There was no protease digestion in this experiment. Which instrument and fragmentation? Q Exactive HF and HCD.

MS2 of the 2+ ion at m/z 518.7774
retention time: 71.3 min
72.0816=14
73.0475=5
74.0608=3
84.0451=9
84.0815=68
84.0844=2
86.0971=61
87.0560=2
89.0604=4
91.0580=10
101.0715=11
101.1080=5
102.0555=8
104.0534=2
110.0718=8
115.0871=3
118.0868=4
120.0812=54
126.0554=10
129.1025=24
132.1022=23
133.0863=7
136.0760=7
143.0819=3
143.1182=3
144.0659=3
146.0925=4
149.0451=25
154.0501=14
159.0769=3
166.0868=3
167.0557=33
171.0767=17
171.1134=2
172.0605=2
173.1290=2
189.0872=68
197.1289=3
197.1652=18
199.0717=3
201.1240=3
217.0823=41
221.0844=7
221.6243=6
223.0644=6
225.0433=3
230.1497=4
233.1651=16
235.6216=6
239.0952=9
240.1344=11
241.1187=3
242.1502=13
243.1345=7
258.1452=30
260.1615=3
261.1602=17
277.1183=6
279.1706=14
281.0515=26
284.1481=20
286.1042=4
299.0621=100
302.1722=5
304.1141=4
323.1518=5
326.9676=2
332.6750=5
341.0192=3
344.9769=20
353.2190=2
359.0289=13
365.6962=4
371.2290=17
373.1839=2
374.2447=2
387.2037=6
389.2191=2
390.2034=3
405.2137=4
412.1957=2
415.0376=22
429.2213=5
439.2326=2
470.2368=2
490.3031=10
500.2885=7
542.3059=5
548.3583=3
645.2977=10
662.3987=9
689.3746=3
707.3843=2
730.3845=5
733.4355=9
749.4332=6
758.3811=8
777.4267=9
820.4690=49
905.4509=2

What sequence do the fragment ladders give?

From precursor m/z 518.7774 and charge 2+, the neutral mass comes to 1035.540 Da.

From the C-terminus, the y series, with water plus one proton (19.018) as its origin:
y1 132.1022: +113.0844 = L/I
y2 279.1706: +147.0684 = F
y4 548.3583: +269.1877 = perhaps L/I + R (order unknown)
y5 662.3987: +114.0404 = N
y6 733.4355: +71.0368 = A
y7 820.4690: +87.0335 = S
Spacing between the final y ion and MH+: 216.08 = perhaps C + L/I, or D + T, or E + S (order unknown)

b ions in order from the N-terminus, measured from a proton (1.007):
b2 217.0823: +216.0750 = perhaps C + L/I, or D + T, or E + S (order unknown)
b3 304.1141: +87.0318 = S
b 645.2977: +341.1836 = residues left unassigned
b 758.3811: +113.0834 = L/I
b 905.4509: +147.0698 = F
From the last b ion to the whole peptide (MH+, less water): 113.09 = L/I

Joining the ladders at b 645.2977 and y 548.3583: 156.10 = R

What the steps support is (216.0750 Da)SANRLFL; they leave the rest open. Any L could be I.

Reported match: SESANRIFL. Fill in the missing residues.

SE accounts for the 216.0750 gap (calc. 216.075).
Peptide mass: 1035.535 Da (calculated).

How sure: very high
Fragment annotation: 132.1022: y(1) +L; 279.1706: y(2) +F; 548.3583: y(4) +RI; 662.3987: y(5) +N; 733.4355: y(6) +A; 820.4690: y(7) +S; 217.0823: b(2) +SE; 304.1141: b(3) +S; 645.2977: b(6) +ANR; 323.1518: b(6)^2; 758.3811: b(7) +I; 905.4509: b(8) +F; 261.1602: y(2)-H2O; 374.2447: y(3)-H2O; 199.0717: b(2)-H2O; 286.1042: b(3)-H2O; 189.0872: a(2); 730.3845: a(7); 429.2213: SANR internal; 84.0451: imm. E-H2O; 86.0971: imm. L/I; 87.0560: imm. N; 102.0555: imm. E; 120.0812: imm. F